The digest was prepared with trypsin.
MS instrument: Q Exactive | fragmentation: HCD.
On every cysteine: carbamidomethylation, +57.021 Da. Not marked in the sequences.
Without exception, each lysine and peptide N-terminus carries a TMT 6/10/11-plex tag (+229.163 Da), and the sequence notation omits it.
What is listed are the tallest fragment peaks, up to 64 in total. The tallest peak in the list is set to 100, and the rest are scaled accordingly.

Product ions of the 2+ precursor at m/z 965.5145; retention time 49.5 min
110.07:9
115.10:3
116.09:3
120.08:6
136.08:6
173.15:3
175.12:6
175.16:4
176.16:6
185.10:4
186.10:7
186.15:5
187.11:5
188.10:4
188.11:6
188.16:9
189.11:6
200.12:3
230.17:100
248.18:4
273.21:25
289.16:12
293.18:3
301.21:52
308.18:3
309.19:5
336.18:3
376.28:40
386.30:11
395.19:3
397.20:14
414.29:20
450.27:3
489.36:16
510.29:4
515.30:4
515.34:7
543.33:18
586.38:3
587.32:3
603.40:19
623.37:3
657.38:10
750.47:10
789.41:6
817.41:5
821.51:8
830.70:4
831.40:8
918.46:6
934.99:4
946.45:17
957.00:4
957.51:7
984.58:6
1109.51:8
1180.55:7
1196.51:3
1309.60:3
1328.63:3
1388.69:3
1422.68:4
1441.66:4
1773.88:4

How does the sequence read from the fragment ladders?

Given a precursor m/z of 965.5145 and a charge of 2+, the neutral mass equals 1929.014 Da.

Stepping through the y ions from the C-terminus, beginning from water plus a proton (19.018):
y1 376.28: +357.26 = K(+229.16)
y2 489.36: +113.08 = L/I
y3 603.40: +114.04 = N
y4 750.47: +147.07 = F
y5 821.51: +71.04 = A
y6 984.58: +163.07 = Y
MH+ minus the last y ion: 945.44 = a gap that this step does not resolve

b ladder from the N-terminus, baseline proton = 1.007:
b1 301.21: +300.20 = A with the terminal +229.16
b2 414.29: +113.08 = L/I
b3 543.33: +129.04 = E
b4 657.38: +114.05 = N
b5 817.41: +160.03 = C(+57.02)
b6 946.45: +129.04 = E
b7 1109.51: +163.06 = Y
b8 1180.55: +71.04 = A
b10 1441.66: +261.11 = a gap that could be F + N
Step from the last b ion to MH+ less water: 470.35 = a gap that could be K(+229.16) + L/I

This spectrum was matched to AIENCEYAFNLK, which has a computed mass of 1929.007 Da. The ladders do not distinguish L from I.

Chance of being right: 0.99
Interpreted peaks: 376.28 (y1), 489.36 (y2), 603.40 (y3), 750.47 (y4), 821.51 (y5), 984.58 (y6), 301.21 (b1), 414.29 (b2), 543.33 (b3), 657.38 (b4), 817.41 (b5), 946.45 (b6), 1109.51 (b7), 1180.55 (b8), 1441.66 (b10), 586.38 (y3-NH3), 1309.60 (b9-H2O), 273.21 (a1), 386.30 (a2), 515.34 (a3), 789.41 (a5), 918.46 (a6), 957.00 (parent-NH3^2+), 120.08 (immonium F), 136.08 (immonium Y), 230.17 (whole tag), 957.51 (parent-NH3^2+ isotope)